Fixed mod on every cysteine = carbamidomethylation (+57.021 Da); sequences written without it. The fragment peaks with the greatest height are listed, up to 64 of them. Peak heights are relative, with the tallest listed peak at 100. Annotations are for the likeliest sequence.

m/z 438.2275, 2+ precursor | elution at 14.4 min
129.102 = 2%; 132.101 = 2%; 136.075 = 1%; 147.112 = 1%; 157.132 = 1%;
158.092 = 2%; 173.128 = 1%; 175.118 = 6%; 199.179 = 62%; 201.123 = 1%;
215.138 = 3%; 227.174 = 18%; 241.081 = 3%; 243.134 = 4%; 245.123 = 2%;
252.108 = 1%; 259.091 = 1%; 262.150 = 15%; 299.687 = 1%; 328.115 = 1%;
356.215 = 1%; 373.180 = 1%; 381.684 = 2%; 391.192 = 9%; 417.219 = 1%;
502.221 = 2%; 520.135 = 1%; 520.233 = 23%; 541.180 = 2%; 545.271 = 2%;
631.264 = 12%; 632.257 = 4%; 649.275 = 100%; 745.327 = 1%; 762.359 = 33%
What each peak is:
y1-NH3: 158.092
y1: 175.118
a2: 199.179
int(LE-CO): 215.138
b2: 227.174
int(EE-H2O): 241.081
int(LE): 243.134
y2-NH3: 245.123
y4-NH3^2: 252.108
int(EE): 259.091
y2: 262.150
b3: 356.215
y3-H2O: 373.180
y6^2: 381.684
y3: 391.192
y4-H2O: 502.221
y4: 520.233
y5-H2O: 631.264
y5: 649.275
y6-NH3: 745.327
y6: 762.359
Possible sequences: {"LLEEESR": "near certain"}
Mods: none | Calculated mass: 874.4396 Da | Precursor mass error: +1.0 ppm | Bond coverage: 6 of 6 | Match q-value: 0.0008 | Protein: Structural maintenance of chromosomes protein 3 (smc-3, B2FDA8) | Position in protein: 355-361 | Protein's organism: Caenorhabditis elegans | Neutral mass: 874.440 Da | Order not shown by the fragments: none

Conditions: The sample originates from Caenorhabditis elegans. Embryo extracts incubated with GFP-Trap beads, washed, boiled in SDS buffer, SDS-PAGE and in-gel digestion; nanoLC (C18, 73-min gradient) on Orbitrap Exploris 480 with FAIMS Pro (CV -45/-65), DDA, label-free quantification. Conditions of this sample: material: embryos; treatment: heat stress (26 °C); extract: GFP-Trap immunoprecipitation. Digested with trypsin. Spectra from Orbitrap Exploris 480, fragmentation method HCD.